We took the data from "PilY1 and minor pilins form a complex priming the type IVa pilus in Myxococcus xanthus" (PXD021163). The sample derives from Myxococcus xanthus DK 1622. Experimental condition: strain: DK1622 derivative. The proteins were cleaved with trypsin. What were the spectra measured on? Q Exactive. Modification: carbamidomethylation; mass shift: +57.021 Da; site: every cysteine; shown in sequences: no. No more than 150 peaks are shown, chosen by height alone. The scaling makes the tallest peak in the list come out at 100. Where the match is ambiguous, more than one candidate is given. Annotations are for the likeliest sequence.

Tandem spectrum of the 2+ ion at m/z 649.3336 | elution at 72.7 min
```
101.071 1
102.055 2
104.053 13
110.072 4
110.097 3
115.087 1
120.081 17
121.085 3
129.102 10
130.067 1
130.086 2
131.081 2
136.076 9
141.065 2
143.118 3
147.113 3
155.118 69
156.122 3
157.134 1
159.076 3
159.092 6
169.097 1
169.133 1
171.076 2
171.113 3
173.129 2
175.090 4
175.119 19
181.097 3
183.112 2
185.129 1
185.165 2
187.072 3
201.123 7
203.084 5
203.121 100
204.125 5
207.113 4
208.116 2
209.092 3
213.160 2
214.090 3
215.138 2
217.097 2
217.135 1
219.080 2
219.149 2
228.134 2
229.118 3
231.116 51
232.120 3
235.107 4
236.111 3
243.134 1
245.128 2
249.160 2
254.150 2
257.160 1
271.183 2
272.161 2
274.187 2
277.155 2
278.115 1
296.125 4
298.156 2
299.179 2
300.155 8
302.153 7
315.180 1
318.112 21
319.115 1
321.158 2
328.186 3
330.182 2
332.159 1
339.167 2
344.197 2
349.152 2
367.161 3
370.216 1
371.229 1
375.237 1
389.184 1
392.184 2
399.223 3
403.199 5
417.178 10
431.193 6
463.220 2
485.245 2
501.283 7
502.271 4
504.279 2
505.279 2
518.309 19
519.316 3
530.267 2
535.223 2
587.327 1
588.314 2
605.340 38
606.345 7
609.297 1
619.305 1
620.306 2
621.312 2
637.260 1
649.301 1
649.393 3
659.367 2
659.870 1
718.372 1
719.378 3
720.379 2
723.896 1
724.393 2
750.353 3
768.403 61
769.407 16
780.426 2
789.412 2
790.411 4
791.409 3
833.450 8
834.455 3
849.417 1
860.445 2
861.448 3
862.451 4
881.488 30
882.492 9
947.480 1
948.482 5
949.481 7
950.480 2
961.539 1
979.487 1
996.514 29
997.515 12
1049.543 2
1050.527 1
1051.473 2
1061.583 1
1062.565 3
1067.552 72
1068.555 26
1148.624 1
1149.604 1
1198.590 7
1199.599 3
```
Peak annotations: 104.05 M immonium; 120.08 F immonium; 121.09 F immonium isotope; 136.08 Y immonium; 159.08 internal AD-CO; 175.09 internal MA-CO; 175.12 y1; 187.07 internal AD; 201.12 internal DL-CO; 203.08 internal MA; 203.12 a2; 204.13 a2 isotope; 217.14 internal PF-CO; 229.12 internal DL; 231.12 b2; 232.12 b2 isotope; 245.13 internal PF; 249.16 internal LY-CO; 257.16 y2-NH3; 274.19 y2; 277.16 internal LY; 300.16 internal ADL; 302.15 b3; 318.11 internal MAD; 319.12 internal MAD isotope; 332.16 internal SPF; 344.20 internal PFV; 389.18 a4; 392.18 internal DLY; 417.18 b4; 431.19 internal MADL; 463.22 internal ADLY; 501.28 y4-NH3; 502.27 a5; 518.31 y4; 519.32 y4 isotope; 530.27 b5; 587.33 y5-H2O; 588.31 y5-NH3; 605.34 y5; 606.35 y5 isotope; 768.40 y6; 769.41 y6 isotope; 881.49 y7; 882.49 y7 isotope; 979.49 y8-NH3; 996.51 y8; 997.52 y8 isotope; 1049.54 y9-H2O; 1050.53 y9-NH3; 1067.55 y9; 1068.56 y9 isotope; 1198.59 y10; 1199.60 y10 isotope
Matches:
1. VMADLYSPFVR - very strong
Precursor mass error: -0.8 ppm; Share of listed intensity explained: 70%; Bonds covered: 9 of 10; Neutral mass: 1296.653 Da; Residues whose order the peaks leave open: P8-F9
Apparently also in the isolation window: FSLSAAVDESLR (2+, m/z 647.84): 235.11 b2; 375.24 y3; 504.28 y4; 619.31 y5; 718.37 y6; 789.41 y7; 860.45 y8; 947.48 y9